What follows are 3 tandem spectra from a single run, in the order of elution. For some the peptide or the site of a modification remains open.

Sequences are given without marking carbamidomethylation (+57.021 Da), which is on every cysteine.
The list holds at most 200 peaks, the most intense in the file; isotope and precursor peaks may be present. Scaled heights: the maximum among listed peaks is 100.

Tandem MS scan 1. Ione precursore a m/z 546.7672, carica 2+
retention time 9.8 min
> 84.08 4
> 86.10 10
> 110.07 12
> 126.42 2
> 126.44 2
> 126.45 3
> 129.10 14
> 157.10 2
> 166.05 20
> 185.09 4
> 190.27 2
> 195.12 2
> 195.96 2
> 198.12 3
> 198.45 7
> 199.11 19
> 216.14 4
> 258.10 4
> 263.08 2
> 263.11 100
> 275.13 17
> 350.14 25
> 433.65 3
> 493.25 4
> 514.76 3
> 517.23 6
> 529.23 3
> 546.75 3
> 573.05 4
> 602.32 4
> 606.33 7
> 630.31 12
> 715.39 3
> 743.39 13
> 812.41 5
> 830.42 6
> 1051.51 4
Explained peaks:
86.10  L/I immonium
110.07  H immonium
157.10  int. SP-CO
166.05  y1
185.09  int. SP
199.11  y2-CH4SO
263.11  y2
275.13  b2
350.14  y3
493.25  int. HNQL
517.23  b4
602.32  a5
630.31  b5
743.39  b6
812.41  b7-H2O
830.42  b7
Putative IDs:
1) HHNQLISPM[Oxidation]	99%
Modified residues: oxidation on M9
Calculated mass: 1091.5182 Da
Mass error: +1.5 ppm
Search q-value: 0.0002
Residues the ladder does not order: N3-Q4

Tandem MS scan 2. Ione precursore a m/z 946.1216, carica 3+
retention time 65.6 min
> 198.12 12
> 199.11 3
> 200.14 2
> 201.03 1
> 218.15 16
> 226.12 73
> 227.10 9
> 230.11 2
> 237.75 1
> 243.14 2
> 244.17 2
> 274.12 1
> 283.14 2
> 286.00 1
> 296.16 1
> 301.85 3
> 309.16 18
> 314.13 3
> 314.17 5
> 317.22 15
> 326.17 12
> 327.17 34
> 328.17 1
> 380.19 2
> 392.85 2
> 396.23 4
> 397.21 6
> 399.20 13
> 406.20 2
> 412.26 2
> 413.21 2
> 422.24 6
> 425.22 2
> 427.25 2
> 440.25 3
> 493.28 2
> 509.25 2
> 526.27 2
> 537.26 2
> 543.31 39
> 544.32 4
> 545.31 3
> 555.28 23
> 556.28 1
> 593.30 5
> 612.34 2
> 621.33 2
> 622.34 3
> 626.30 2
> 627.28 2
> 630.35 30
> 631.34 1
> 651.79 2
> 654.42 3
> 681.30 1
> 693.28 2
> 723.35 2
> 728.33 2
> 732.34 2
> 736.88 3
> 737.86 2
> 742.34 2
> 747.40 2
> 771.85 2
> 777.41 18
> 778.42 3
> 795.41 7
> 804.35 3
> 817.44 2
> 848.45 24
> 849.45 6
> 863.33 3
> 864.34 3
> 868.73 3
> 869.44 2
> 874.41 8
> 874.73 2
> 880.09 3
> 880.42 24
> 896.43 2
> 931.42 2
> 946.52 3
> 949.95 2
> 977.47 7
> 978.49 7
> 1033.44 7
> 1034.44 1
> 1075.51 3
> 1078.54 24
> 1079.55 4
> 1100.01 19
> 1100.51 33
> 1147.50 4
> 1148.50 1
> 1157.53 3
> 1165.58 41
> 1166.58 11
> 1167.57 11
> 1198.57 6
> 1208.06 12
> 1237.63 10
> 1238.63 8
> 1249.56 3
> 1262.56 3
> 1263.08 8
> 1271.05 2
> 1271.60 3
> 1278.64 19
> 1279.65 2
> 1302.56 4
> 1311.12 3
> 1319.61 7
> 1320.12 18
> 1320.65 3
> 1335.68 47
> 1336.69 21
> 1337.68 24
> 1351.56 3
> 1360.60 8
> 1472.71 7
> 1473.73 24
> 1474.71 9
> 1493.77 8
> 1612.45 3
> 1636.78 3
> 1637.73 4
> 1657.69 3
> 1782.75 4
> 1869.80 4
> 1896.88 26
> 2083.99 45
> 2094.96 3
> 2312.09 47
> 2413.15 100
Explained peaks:
200.14  y2-H2O
218.15  y2
309.16  int. PQT-H2O
314.13  int. SPE
317.22  y3
326.17  int. PEV
327.17  int. PQT
328.17  int. PQT iso1
413.21  int. SPEV
425.22  b5
440.25  int. PQTI
526.27  b6
543.31  y5
544.32  y5 iso1
555.28  int. PQTID
556.28  int. PQTID iso1
612.34  y6-H2O
621.33  b7-H2O
630.35  y6
736.88  y14²⁺
742.34  b14-H2O²⁺
777.41  y7
778.42  y7 iso1
848.45  y8
849.45  y8 iso1
896.43  y17-H2O²⁺
1078.54  y10
1079.55  y10 iso1
1147.50  b22²⁺
1165.58  y11
1166.58  y11 iso1
1278.64  y12
1279.65  y12 iso1
1335.68  y13
1336.69  y13 iso1
1472.71  y14
1896.88  y18
Putative IDs:
1) GAAPQTIDWSSSYHGLSTEAFSPEVAK	99%
Modified residues: none
Calculated mass: 2835.3352 Da
Mass error: +2.8 ppm
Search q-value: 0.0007
Residues the ladder does not order: G1-Q5, I7-W9, S10-Y13, T18-E19, P23-E24, A26-K27

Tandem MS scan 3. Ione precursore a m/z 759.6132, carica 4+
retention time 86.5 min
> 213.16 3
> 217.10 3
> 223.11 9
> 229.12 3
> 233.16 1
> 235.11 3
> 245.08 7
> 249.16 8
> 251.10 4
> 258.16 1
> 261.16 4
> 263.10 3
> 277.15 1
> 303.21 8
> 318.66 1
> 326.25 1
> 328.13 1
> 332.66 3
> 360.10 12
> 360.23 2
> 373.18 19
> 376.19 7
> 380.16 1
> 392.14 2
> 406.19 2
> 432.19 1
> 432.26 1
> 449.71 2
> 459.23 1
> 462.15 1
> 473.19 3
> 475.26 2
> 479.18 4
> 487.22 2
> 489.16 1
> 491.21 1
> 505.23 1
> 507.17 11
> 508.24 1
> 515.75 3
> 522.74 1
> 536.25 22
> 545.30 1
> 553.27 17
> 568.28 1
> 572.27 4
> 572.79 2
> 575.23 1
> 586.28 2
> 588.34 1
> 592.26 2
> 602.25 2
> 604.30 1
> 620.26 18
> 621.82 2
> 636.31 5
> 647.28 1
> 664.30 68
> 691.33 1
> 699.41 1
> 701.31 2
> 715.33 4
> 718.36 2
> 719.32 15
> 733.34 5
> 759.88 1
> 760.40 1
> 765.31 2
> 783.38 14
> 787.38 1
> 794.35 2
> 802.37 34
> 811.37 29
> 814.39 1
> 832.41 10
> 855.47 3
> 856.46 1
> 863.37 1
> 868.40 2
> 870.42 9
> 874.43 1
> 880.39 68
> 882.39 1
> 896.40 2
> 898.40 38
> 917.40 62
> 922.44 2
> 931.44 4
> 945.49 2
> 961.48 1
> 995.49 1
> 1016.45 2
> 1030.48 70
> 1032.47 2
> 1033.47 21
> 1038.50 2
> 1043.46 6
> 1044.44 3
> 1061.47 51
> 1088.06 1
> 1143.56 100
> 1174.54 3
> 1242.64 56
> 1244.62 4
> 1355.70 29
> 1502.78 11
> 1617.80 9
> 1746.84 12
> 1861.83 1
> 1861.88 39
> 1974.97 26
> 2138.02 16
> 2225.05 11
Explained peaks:
217.10  int. FS-H2O
223.11  int. SY-CO
229.12  int. ID
233.16  int. FL-CO
235.11  int. FS
245.08  int. DE
249.16  int. YI-CO
251.10  int. SY
258.16  b2
261.16  int. FL
263.10  int. DF
277.15  int. YI
303.21  y2
332.66  b5²⁺
360.10  int. DED
360.23  int. FLV
373.18  b3
376.19  int. DFL
406.19  b6²⁺
432.26  y3
449.71  b7²⁺
473.19  int. IDED
475.26  int. DFLV
505.23  int. EDFL
507.17  int. DEDF
515.75  y9²⁺
536.25  b4
621.82  y11²⁺
636.31  a5
647.28  b5-NH3
664.30  b5
701.31  b11-NH3²⁺
715.33  y6
783.38  a6
794.35  b6-NH3
802.37  y7
811.37  b6
880.39  b7-H2O
898.40  b7
917.40  y8
922.44  y16-H2O²⁺
931.44  y16²⁺
1030.48  y9
1033.47  a8
1043.46  b8-H2O
1044.44  b8-NH3
1061.47  b8
1143.56  y10
1174.54  b9
1242.64  y11
1355.70  y12
1502.78  y13
1617.80  y14
1746.84  y15
1861.88  y16
1974.97  y17
2138.02  y18
2225.05  y19
Putative IDs:
1) RTDYQFSYIDEDFLVLIDSN[Ammonia-loss]GEEKR	70%

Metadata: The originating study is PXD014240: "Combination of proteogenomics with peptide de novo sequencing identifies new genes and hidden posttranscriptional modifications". Sample: Sordaria macrospora. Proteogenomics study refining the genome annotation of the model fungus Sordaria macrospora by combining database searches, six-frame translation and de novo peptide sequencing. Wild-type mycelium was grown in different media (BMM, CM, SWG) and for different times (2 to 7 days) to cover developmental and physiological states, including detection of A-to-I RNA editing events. Sample conditions: strain: R19027 (wild type); genotype: wild type; genome: PRJNA391581; material: mycelium; time: 7 days; medium: BMM liquid medium; method: trypsin digestion, pH 8. enzyme=trypsin.